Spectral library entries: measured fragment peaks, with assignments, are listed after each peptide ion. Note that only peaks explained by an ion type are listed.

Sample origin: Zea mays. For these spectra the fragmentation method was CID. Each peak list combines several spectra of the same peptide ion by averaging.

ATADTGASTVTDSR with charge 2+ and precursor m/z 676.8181
226.114 8 b3-H2O
262.149 12 y2
359.149 9 b4
377.177 7 y3
460.198 14 b5
478.216 19 y4
488.733 8 y10-H2O++
499.210 10 b6-H2O
517.222 11 b6
546.247 15 y11-H2O++
577.284 21 y5
581.759 7 y12-H2O++
588.252 8 b7
641.280 7 y13++
667.802 42 prec-H2O++
758.320 5 b9-H2O
765.364 80 y7
836.394 44 y8
857.393 4 b10-H2O
893.416 100 y9
994.460 34 y10
1109.488 12 y11
1110.501 14 y11 13C
1162.518 4 y12-H2O
1180.533 19 y12
Assignment confidence: very strong, 99%

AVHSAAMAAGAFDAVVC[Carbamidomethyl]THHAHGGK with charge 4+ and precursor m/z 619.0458
263.098 13 internal-FD
308.165 9 b3
370.175 12 b8++
395.196 12 b4
398.207 17 y4
405.693 10 b9++
434.203 16 b10++
448.222 12 b5-H2O
466.233 19 b5
469.245 15 y5
502.719 14 y9++
537.269 78 b6
552.253 35 y10++
601.786 31 y11++
606.301 30 y6
637.305 52 y12++
685.813 10 b15++
694.817 90 y13++
711.348 10 a8
739.344 100 b8
743.359 21 y7
759.345 11 y14-H2O++
768.351 72 y14++
803.869 19 y15++
810.381 28 b9
823.376 9 y16-H2O++
832.380 52 y16++
844.404 22 y8
867.402 54 b10
903.413 11 y18++
938.437 34 b11
1004.433 40 y9
1103.500 27 y10
Assignment confidence: very strong, 99%

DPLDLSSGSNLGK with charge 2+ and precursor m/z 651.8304
213.083 8 b2
308.156 4 b3-H2O
317.212 5 y3
326.165 23 b3
423.179 5 b4-H2O
431.255 6 y4
439.251 6 internal-PLDL
441.191 62 b4
518.284 7 y5
526.278 14 a5
554.273 34 b5
575.307 24 y6
594.308 19 y12++
623.297 7 b6-H2O
641.307 14 b6
642.814 14 prec-H2O++
662.337 42 y7
710.325 7 b7-H2O
731.352 15 y8-H2O
749.367 100 y8
844.438 6 y9-H2O
862.450 57 y9
959.471 7 y10-H2O
960.449 6 y10-NH3
977.475 86 y10
1090.561 25 y11
Assignment confidence: very strong, 99%